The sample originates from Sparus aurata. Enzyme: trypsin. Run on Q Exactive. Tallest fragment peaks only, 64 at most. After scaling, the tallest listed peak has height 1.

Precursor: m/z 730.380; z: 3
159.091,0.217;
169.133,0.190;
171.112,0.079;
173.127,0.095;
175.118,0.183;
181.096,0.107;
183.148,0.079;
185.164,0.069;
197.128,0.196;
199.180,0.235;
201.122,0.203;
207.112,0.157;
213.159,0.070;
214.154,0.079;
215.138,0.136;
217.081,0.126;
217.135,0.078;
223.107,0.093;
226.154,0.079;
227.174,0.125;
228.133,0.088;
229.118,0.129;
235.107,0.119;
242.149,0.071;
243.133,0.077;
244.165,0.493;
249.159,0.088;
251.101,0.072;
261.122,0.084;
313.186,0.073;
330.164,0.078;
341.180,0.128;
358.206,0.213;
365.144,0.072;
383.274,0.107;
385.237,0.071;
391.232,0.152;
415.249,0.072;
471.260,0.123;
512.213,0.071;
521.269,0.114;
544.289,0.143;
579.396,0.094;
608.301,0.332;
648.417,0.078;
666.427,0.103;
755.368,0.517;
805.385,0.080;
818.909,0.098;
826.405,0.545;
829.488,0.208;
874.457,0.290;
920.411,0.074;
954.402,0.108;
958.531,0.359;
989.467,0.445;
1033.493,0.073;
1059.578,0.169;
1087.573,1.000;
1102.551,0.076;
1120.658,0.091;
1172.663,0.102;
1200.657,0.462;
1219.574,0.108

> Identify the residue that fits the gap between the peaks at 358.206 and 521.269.
The match is tyrosine (Y): gap 163.063, residue mass 163.063.

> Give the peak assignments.
244.17 y2, 358.21 y3, 521.27 y4, 608.30 y5, 755.37 y6, 826.41 y7, 989.47 y8, 1102.55 y9, 227.17 b2, 383.27 b3, 579.40 b5, 666.43 b6, 829.49 b7, 415.25 b7(2+), 958.53 b8, 1087.57 b9, 544.29 b9(2+), 1200.66 b10, 226.15 y2-18, 341.18 y3-17, 648.42 b6-18, 471.26 b8-17(2+), 199.18 a2, 1059.58 a9, 1172.66 a10, 169.13 internal-PV-28, 197.13 internal-PV, 207.11 internal-YA-28, 215.14 internal-EL-28, 223.11 internal-SY-28, 235.11 internal-YA, 243.13 internal-EL, 251.10 internal-SY, 365.14 internal-SYN, 512.21 internal-FSYN

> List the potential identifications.
LLRPVSYEELYAFSYNPK (firm)

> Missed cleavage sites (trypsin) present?
No, none.